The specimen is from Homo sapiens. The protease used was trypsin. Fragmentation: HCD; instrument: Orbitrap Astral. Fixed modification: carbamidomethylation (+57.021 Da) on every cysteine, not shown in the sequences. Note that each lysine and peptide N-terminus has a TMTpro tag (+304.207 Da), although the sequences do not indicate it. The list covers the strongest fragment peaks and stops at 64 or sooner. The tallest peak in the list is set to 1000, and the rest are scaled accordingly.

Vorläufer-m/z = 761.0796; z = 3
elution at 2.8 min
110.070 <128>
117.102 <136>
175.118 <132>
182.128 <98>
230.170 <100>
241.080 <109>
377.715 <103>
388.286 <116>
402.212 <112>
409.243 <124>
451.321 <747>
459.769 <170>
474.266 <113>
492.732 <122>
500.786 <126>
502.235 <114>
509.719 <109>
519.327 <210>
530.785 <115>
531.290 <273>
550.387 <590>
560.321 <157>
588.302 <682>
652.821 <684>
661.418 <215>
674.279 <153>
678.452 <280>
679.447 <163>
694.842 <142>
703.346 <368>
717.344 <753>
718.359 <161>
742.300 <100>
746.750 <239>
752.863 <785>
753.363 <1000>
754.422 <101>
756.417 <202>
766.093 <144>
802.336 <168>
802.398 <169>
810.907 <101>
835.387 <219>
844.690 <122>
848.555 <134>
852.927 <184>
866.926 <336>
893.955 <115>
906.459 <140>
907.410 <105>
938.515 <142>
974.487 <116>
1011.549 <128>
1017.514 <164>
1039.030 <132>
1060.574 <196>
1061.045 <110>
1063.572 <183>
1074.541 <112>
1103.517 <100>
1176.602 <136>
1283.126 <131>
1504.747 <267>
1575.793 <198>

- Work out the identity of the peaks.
  753.363 is b_10++ iso1; 752.863 is b_10++; 717.344 is b_9++; 451.321 is y_1+; 652.821 is b_8++; 588.302 is b_7++; 550.387 is y_2+; 678.452 is y_3+; 1504.747 is b_10+; 661.418 is y_3-NH3+; 1575.793 is y_11-NH3+; 1060.574 is b_6+; 802.398 is b_11++; 848.555 is y_5+; 409.243 is b_4++; 530.785 is b_6++

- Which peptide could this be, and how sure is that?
  RDIQENDEEAVQVK
P(correct): 0.99

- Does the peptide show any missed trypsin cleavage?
  n = 1; after R1.

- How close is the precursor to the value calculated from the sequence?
  The theoretical value, m/z 761.0808, yields a relative error of -1.6 ppm.